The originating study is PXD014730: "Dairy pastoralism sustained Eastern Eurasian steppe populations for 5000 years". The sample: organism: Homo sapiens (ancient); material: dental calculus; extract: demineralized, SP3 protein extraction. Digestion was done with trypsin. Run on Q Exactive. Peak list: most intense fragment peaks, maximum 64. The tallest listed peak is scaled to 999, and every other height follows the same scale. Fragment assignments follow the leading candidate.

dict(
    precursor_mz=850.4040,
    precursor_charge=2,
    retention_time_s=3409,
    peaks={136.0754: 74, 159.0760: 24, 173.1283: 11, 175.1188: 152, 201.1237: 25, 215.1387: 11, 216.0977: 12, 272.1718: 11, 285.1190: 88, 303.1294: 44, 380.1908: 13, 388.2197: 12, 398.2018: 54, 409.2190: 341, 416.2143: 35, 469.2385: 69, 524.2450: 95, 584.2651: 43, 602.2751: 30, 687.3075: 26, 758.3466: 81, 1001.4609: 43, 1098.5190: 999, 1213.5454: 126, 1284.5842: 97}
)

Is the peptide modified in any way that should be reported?
Yes. The peptide carries the following: deamidation on N14.

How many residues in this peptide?
The peptide has 17 residues.

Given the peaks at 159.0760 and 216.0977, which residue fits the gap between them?
The separation is 57.0217, consistent with glycine (G) at residue mass 57.0215.

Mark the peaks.
Y immonium = 136.0754; b2+ = 159.0760; int. SL-CO = 173.1283; y1+ = 175.1188; int. SL = 201.1237; b3+ = 216.0977; b4-H2O+ = 285.1190; b4+ = 303.1294; a5+ = 388.2197; b5-H2O+ = 398.2018; y3+ = 409.2190; b5+ = 416.2143; b6-H2O+ = 469.2385; y4+ = 524.2450; b7-H2O+ = 584.2651; b7+ = 602.2751; y5+ = 687.3075; y6+ = 758.3466; y9+ = 1001.4609; y10+ = 1098.5190; y11+ = 1213.5454; y12+ = 1284.5842

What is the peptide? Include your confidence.
1. TGGSLADPGSVAYN[+0.9840]FSR - 0.99